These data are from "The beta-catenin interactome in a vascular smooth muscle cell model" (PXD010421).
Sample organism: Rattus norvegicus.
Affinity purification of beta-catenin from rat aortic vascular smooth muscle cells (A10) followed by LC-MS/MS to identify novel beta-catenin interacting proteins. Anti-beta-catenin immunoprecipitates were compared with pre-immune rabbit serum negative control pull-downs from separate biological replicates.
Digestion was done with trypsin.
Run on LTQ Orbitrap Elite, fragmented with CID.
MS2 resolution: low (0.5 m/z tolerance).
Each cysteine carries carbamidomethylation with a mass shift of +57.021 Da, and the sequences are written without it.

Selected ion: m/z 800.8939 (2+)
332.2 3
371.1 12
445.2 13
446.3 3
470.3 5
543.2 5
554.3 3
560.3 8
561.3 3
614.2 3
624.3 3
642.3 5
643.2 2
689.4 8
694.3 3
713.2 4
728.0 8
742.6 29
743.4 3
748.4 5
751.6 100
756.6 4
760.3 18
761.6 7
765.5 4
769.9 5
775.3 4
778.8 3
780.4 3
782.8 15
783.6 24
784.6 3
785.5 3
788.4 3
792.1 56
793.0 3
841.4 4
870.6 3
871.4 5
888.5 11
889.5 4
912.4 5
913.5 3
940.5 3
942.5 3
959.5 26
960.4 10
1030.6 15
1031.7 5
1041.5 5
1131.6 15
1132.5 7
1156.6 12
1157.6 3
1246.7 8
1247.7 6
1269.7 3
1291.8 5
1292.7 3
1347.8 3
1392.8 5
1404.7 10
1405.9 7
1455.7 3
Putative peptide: VPGTDTAAQAEDLNAK
Probability correct: 99%
PTMs: none
Precursor error: -0.5 ppm
Bond coverage: 13 of 15
Source protein: Mitotic deacetylase associated SANT domain protein (Mideas, D4ACA6)
Precursor neutral mass: 1599.773 Da
Order taken from the database: N14-K16
Identified fragments:
332.2 3 y3
371.1 12 n/a
445.2 13 y4
446.3 3 y4 isotope
470.3 5 b5
543.2 5 n/a
554.3 3 n/a
560.3 8 y5
561.3 3 y5 isotope
614.2 3 n/a
624.3 3 b7-H2O
642.3 5 b7
643.2 2 b7 isotope
689.4 8 y6
694.3 3 n/a
713.2 4 b8
728.0 8 n/a
742.6 29 y15-H2O++
743.4 3 n/a
748.4 5 n/a
751.6 100 y15++
756.6 4 n/a
760.3 18 y7
761.6 7 n/a
765.5 4 n/a
769.9 5 n/a
775.3 4 n/a
778.8 3 n/a
780.4 3 n/a
782.8 15 n/a
783.6 24 n/a
784.6 3 n/a
785.5 3 n/a
788.4 3 n/a
792.1 56 p-H2O++
793.0 3 n/a
841.4 4 b9
870.6 3 n/a
871.4 5 y8-NH3
888.5 11 y8
889.5 4 y8 isotope
912.4 5 b10
913.5 3 b10 isotope
940.5 3 n/a
942.5 3 y9-NH3
959.5 26 y9
960.4 10 y9 isotope
1030.6 15 y10
1031.7 5 y10 isotope
1041.5 5 b11
1131.6 15 y11
1132.5 7 y11 isotope
1156.6 12 b12
1157.6 3 b12 isotope
1246.7 8 y12
1247.7 6 y12 isotope
1269.7 3 b13
1291.8 5 n/a
1292.7 3 n/a
1347.8 3 y13
1392.8 5 n/a
1404.7 10 y14
1405.9 7 y14 isotope
1455.7 3 n/a